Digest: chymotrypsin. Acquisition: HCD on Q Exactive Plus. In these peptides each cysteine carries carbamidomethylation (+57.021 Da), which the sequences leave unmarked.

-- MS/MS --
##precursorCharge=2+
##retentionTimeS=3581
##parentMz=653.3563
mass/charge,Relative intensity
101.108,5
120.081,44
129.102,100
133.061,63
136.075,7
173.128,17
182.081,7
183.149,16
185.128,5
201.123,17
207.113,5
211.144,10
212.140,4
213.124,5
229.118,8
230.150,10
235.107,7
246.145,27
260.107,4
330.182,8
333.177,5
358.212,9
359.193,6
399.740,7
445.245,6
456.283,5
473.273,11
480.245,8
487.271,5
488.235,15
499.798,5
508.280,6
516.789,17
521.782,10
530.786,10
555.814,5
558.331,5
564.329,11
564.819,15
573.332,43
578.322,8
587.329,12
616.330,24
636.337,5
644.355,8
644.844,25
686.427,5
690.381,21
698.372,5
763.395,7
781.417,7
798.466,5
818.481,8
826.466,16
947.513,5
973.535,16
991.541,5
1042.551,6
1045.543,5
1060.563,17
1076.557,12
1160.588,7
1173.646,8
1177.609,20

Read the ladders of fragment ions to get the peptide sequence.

Neutral precursor mass: 1304.698 Da, from m/z 653.3563 at charge 2+.

We read the y series from the C-terminus, starting from water plus a proton (19.018):
y1 133.061: +114.043 = N
y2 246.145: +113.084 = L/I
y3 333.177: +87.032 = S
y4 480.245: +147.068 = F
y6 690.381: +210.136 = a gap that fits L/I + P (order open)
y7 818.481: +128.100 = K
y8 947.513: +129.032 = E
y9 1076.557: +129.044 = E
y10 1177.609: +101.052 = T
The whole peptide (MH+) lies 128.10 above the last y ion, matching K

b series, read from the N-terminus, beginning at a proton (1.007):
b2 230.150: +229.143 = a gap that fits K + T (order open)
b3 359.193: +129.043 = E
b4 488.235: +129.042 = E
b5 616.330: +128.095 = K
b7 826.466: +210.136 = a gap that fits L/I + P (order open)
b8 973.535: +147.069 = F
b9 1060.563: +87.028 = S
b10 1173.646: +113.083 = L/I
Step from the final b ion to the whole peptide (MH+ - H2O): 114.05 = N

That gives KTEEK(210.136 Da)FSLN; these steps do not settle the rest. I and L are not distinguished.

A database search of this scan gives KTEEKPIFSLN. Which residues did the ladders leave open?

210.136 = PI (calculated 210.137)
The whole peptide comes to 1304.698 Da, against 1304.698 measured.

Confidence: 99%
Marked peaks: 101.108 (a1), 120.081 (imm(F)), 133.061 (y1), 173.128 (SL-28 internal), 183.149 (PI-28 internal), 201.123 (SL internal), 207.113 (FS-28 internal), 211.144 (PI internal), 212.140 (b2-18), 213.124 (b2-17), 229.118 (y2-17), 230.150 (b2), 235.107 (FS internal), 246.145 (y2), 333.177 (y3), 358.212 (PIF internal), 359.193 (b3), 445.245 (PIFS internal), 480.245 (y4), 487.271 (b8(2+)), 488.235 (b4), 521.782 (b9-18(2+)), 530.786 (b9(2+)), 558.331 (PIFSL internal), 578.322 (b10-18(2+)), 587.329 (b10(2+)), 616.330 (b5), 644.355 (parent-18(2+)), 644.844 (parent-17(2+)), 690.381 (y6), 798.466 (a7), 818.481 (y7), 826.466 (b7), 947.513 (y8), 973.535 (b8), 1042.551 (b9-18), 1060.563 (b9), 1076.557 (y9), 1160.588 (y10-17), 1173.646 (b10), 1177.609 (y10)